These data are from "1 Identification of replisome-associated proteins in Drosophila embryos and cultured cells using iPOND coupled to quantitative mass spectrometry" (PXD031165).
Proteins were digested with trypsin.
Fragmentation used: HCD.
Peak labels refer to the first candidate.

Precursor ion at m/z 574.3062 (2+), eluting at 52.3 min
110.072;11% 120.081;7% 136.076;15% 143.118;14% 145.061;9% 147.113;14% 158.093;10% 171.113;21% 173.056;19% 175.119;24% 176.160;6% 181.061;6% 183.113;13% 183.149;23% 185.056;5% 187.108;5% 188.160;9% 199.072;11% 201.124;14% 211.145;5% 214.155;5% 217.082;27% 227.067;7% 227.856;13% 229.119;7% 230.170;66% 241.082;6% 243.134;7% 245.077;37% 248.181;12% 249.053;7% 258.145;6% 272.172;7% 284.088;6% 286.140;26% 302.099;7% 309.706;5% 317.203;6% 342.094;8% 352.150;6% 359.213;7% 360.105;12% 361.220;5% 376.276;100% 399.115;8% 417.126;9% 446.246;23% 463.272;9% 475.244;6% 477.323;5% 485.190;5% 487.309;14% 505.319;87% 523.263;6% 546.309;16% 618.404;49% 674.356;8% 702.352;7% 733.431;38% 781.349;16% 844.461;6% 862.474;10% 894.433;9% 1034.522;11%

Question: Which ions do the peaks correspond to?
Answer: y1 (376.28), y2 (505.32), y3 (618.40), y4 (733.43), y5 (862.47), y7 (1034.52), b2 (171.11), b3 (286.14), y2-H2O (487.31), y5-H2O (844.46), a2 (143.12), a3 (258.15), int. GDE-H2O (284.09), int. GDE (302.10), int. DED-H2O (342.09), int. DED (360.11), int. GDED (417.13), whole tag (230.17)

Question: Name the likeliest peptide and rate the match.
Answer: LGDEDLEK[TMT6plex] (almost certain)

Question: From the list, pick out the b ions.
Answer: b2 and b3.